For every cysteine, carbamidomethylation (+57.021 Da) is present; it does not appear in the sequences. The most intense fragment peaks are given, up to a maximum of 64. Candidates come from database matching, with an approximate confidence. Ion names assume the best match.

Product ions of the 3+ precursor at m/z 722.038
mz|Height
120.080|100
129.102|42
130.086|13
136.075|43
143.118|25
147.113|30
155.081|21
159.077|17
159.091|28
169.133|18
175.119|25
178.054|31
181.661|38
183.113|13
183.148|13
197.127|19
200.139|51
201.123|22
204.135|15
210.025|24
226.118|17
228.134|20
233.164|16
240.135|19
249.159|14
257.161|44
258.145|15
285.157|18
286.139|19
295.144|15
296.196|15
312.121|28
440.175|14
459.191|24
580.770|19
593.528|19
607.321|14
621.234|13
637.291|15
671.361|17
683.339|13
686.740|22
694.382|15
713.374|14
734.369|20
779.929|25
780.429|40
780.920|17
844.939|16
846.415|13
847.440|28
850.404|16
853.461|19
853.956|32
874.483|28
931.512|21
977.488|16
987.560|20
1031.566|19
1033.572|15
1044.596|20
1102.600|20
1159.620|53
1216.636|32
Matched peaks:
| m/z | ion |
|---|---|
| 120.080 | immonium F |
| 129.102 | y(1)-H2O+ |
| 130.086 | y(1)-NH3+ |
| 147.113 | y(1)+ |
| 155.081 | a(2)+ |
| 312.121 | b(3)+ |
| 459.191 | b(4)+ |
| 607.321 | y(11)-NH3++ |
| 671.361 | y(12)-NH3++ |
| 734.369 | y(6)+ |
| 779.929 | b(14)++ |
| 780.429 | b(14)++ isotope |
| 844.939 | y(15)-NH3++ |
| 847.440 | y(7)+ |
| 853.461 | y(15)++ |
| 853.956 | y(15)++ isotope |
| 1031.566 | y(9)+ |
| 1102.600 | y(10)+ |
Proposed peptide: (-17.03)-QAEFFLSQQAALLKNDETK
Probability: 0.90
Could also be: nothing close
Matched intensity: 34%
Cleavages seen: 8 of 18
Protein: Anaphase-promoting complex subunit 5 (Anapc5, Q8BTZ4)
Position in protein: 196-214
Organism: Mus musculus
Observed mass: 2163.092 Da
Order not shown by the fragments: Q1-E3, F5-Q9, A11-L12, N15-T18

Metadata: The sample comes from Mus musculus. Digestion enzyme: trypsin. MS2 spectra: HCD, acquired on Orbitrap Eclipse.